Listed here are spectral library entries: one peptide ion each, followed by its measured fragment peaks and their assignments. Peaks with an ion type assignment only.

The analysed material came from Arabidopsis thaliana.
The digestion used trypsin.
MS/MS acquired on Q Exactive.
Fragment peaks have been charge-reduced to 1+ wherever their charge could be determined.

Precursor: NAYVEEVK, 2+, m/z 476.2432
  102.055 / 11 <immonium E>
  129.102 / 75 <y1-H2O>
  130.086 / 27 <y1-NH3>
  136.076 / 100 <immonium Y>
  147.113 / 47 <y1>
  158.092 / 51 <a2>
  169.061 / 4 <b2-NH3>
  186.087 / 18 <b2>
  246.181 / 26 <y2>
  357.213 / 8 <y3-H2O>
  358.159 / 15 <int(VEE)>
  504.265 / 16 <y4>
  521.224 / 6 <int(YVEE)>
  603.338 / 22 <y5>
  766.397 / 18 <y6>
Posterior probability: 99%

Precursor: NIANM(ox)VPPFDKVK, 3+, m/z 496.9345
  120.081 / 23 <immonium F>
  129.102 / 36 <y1-H2O>
  130.086 / 8 <y1-NH3>
  147.113 / 10 <y1>
  158.093 / 3 <int(AN-CO)>
  186.088 / 4 <int(AN)>
  197.129 / 2 <int(VP)>
  200.139 / 55 <a2>
  228.134 / 13 <b2>
  244.130 / 2 <int(DK)>
  246.181 / 3 <y2>
  262.085 / 6 <int(NM(ox))>
  299.170 / 4 <b3>
  333.123 / 20 <int(ANM(ox))>
  360.154 / 3 <int(PFD)>
  413.215 / 6 <b4>
  457.208 / 8 <int(PPFD)>
  488.250 / 3 <int(PFDK)>
  489.304 / 2 <y4>
  560.250 / 6 <b5>
  585.304 / 11 <int(PPFDK)>
  684.368 / 3 <int(PPFDKV)>
  733.423 / 25 <y6>
  812.467 / 3 <y7-H2O>
  830.478 / 100 <y7>
Posterior probability: 99%

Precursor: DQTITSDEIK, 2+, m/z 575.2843
  101.071 / 12 <immonium Q>
  102.055 / 13 <immonium E>
  129.102 / 100 <y1-H2O>
  130.087 / 48 <y1-NH3>
  147.113 / 53 <y1>
  226.082 / 13 <b2-H2O>
  227.066 / 38 <b2-NH3>
  244.093 / 82 <b2>
  260.197 / 28 <y2>
  327.129 / 29 <b3-H2O>
  345.140 / 24 <b3>
  433.155 / 37 <int(TSDE)>
  591.300 / 17 <y5>
  692.349 / 91 <y6>
  805.427 / 36 <y7>
  906.476 / 62 <y8>
Posterior probability: 99%